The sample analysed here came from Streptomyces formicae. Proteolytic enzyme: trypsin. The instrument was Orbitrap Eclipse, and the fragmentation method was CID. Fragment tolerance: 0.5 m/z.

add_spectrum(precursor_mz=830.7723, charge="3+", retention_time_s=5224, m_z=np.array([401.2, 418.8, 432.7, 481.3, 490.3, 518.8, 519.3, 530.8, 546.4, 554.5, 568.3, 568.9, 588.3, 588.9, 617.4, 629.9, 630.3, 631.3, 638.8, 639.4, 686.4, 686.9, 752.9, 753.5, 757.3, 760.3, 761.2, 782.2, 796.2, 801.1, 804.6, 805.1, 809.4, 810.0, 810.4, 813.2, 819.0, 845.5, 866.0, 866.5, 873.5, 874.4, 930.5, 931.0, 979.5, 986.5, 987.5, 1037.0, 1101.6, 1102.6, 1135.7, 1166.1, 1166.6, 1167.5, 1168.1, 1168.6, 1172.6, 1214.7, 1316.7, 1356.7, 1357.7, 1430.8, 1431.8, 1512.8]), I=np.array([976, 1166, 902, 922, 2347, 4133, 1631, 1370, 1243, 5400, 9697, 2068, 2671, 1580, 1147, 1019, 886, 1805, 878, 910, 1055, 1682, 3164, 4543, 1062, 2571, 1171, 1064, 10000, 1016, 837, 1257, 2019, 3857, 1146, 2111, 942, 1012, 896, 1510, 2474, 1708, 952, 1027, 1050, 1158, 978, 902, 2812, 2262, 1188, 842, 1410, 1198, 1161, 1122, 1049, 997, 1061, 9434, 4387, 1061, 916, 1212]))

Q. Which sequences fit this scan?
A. [+304.2071]-ITTHFGVDTLDIIETEPER [99%]

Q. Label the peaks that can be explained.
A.
401.2,y_3
631.3,y_5
760.3,y_6
873.5,y_7
986.5,y_8
1101.6,y_9
1214.7,y_10
1430.8,y_12
519.3,b_2
481.3,b_6 2+
530.8,b_7 2+
588.3,b_8 2+
638.8,b_9 2+
752.9,b_11 2+
809.4,b_12 2+
866.0,b_13 2+
931.0,b_14 2+
629.9,b_9-H2O 2+
761.2,y_6 iso1
874.4,y_7 iso1
1102.6,y_9 iso1
1431.8,y_12 iso1